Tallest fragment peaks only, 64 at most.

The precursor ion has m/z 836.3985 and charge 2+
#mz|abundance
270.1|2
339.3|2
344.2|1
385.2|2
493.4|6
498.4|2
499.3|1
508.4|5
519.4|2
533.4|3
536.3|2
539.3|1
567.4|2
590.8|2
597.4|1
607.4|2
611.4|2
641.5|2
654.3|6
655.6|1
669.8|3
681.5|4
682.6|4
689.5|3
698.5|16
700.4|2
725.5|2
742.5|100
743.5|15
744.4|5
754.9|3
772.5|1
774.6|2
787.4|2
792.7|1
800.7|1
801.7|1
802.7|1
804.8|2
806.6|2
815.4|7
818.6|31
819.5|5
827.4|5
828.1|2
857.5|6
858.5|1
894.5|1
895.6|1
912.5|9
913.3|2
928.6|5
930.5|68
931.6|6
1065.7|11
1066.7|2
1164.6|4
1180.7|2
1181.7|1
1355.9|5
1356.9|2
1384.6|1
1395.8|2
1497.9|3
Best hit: YLGGTDHADPHGYLR
Estimated confidence: very high
Mods: none; Calculated monoisotopic mass: 1670.7801 Da; Intensity explained: 70%; Bonds covered: 9 of 14; Order not shown by the fragments: G4-D6, P10-H11, G12-L14
Explained peaks:
y4 508.4
y9²⁺ 533.4
y12²⁺ 669.8
y13-H2O²⁺ 689.5
y13²⁺ 698.5
y6 742.5
y6 13C 743.5
b7 744.4
y14²⁺ 754.9
a8 787.4
b8 815.4
y7 857.5
y7 13C 858.5
b9-H2O 912.5
b9-H2O 13C 913.3
y8 928.6
b9 930.5
b9 13C 931.6
y9 1065.7
y9 13C 1066.7
b11 1164.6
b14 1497.9

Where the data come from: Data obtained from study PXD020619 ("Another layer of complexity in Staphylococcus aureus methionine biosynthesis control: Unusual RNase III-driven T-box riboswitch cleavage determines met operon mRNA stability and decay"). The sample under study is from Staphylococcus aureus subsp. aureus str. Newman. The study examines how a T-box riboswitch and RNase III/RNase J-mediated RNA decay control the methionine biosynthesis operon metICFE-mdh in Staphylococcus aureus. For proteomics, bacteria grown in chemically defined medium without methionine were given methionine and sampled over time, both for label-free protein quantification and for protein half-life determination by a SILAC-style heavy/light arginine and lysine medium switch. Protease: trypsin. Fragmentation was done with CID. Fragment masses are of low resolution, good to about 0.5 m/z.